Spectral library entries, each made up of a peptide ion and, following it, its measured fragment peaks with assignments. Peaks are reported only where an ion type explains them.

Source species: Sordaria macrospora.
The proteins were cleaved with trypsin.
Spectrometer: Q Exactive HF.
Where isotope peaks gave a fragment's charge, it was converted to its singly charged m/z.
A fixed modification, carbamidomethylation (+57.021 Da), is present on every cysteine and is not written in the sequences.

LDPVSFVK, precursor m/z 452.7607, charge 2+
70.066 (209) [Imm-P]
72.081 (32) [Imm-V]
84.081 (58) [Imm-K-NH3]
86.097 (394) [Imm-L/I]
120.081 (43) [Imm-F]
129.103 (80) [y1-H2O]
130.086 (43) [y1-NH3]
147.113 (101) [y1]
169.134 (151) [internal-PV-CO]
197.129 (82) [internal-PV]
201.123 (205) [a2]
229.118 (130) [b2]
235.107 (42) [internal-SF]
246.183 (48) [y2]
284.161 (49) [internal-PVS]
334.176 (22) [internal-VSF]
393.250 (36) [y3]
431.230 (103) [internal-PVSF]
480.281 (227) [y4]
530.295 (49) [internal-PVSFV]
579.351 (131) [y5]
676.403 (1000) [y6]
791.429 (35) [y7]
Confidence: confident

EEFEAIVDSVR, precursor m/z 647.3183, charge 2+
102.056 (152) [a1]
120.081 (1000) [Imm-F]
175.120 (225) [y1]
231.095 (140) [a2]
249.124 (125) [internal-EF-CO]
259.091 (236) [b2]
277.118 (211) [internal-EF]
348.155 (152) [internal-FEA]
361.217 (186) [y3]
388.152 (132) [b3-H2O]
476.246 (138) [y4]
575.316 (373) [y5]
688.400 (317) [y6]
759.441 (396) [y7]
888.485 (170) [y8]
1035.543 (243) [y9]
Confidence: confident

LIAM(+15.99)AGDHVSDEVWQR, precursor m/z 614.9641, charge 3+
159.091 (114) [Imm-W]
175.119 (285) [y1]
187.108 (137) [internal-VS]
199.181 (763) [a2]
227.176 (195) [b2]
489.258 (133) [y3]
578.279 (219) [y9++]
588.317 (196) [y4]
717.367 (223) [y5]
832.392 (102) [y6]
919.428 (723) [y7]
1018.492 (275) [y8]
1155.551 (99) [y9]
1398.642 (362) [y12]
1481.672 (152) [y13-CH4SO]
1545.681 (160) [y13]
1552.716 (1000) [y14-CH4SO]
1616.716 (867) [y14]
Confidence: confident